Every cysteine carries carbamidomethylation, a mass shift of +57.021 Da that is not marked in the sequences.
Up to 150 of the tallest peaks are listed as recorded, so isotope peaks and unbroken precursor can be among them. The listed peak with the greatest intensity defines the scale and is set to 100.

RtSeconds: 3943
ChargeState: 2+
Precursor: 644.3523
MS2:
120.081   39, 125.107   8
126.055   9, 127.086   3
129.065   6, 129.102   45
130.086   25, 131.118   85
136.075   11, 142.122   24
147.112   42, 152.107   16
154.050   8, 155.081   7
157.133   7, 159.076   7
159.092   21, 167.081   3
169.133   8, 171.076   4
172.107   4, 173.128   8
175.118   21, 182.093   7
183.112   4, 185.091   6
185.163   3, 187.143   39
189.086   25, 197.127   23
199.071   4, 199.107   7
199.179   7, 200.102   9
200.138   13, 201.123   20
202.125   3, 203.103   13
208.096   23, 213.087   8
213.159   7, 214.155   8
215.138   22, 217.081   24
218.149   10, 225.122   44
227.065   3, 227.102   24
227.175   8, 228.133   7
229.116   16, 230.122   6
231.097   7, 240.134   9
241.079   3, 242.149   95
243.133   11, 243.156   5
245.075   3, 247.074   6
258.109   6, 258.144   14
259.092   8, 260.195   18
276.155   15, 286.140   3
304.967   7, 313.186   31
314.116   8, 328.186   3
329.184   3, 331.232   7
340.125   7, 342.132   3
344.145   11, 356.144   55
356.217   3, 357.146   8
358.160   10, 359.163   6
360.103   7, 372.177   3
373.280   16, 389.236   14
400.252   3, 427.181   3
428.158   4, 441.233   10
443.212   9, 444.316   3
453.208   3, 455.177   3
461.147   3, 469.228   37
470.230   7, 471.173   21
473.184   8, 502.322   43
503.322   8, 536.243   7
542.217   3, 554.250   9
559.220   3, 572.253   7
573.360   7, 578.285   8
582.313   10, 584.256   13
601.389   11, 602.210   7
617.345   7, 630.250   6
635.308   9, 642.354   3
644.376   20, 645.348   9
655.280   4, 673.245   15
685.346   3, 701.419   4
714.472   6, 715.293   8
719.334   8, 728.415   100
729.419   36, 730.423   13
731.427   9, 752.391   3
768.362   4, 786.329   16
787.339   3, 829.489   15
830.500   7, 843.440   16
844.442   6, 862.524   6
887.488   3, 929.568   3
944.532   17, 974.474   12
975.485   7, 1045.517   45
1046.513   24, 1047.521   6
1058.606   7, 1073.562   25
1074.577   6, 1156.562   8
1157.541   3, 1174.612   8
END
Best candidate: LTEDDLVLLEK (0.99)
Modifications: none; Chemical formula: C57H98N12O21; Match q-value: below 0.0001; Taxon: Mus musculus; Precursor neutral mass: 1286.690 Da; Residues whose order the peaks leave open: none
Matched peaks: 129.102 [y1-18], 502.322 [y4], 147.112 [y1], 187.143 [a2], 1073.562 [y9], 130.086 [y1-17], 197.127 [b2-18], 215.138 [b2], 944.532 [y8], 829.489 [y7], 276.155 [y2], 389.236 [y3], 258.144 [y2-18], 601.389 [y5], 503.322 [y4 isotope], 1174.612 [y10], 714.472 [y6], 768.362 [b7-18]
Looks chimeric with: LQAMDPEEILK [z=2] - 242.149 [b2], 260.195 [y2], 313.186 [b3], 373.280 [y3], 728.415 [y6], 843.440 [y7], 1045.517 [y9]

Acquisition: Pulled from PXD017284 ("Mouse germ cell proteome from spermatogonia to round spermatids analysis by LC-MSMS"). Derived from Mus musculus. Recorded for this sample: material: male germ cells; fraction: fraction 1. Proteins were digested with trypsin. Tandem mass spectra were obtained on Q Exactive HF by means of HCD fragmentation.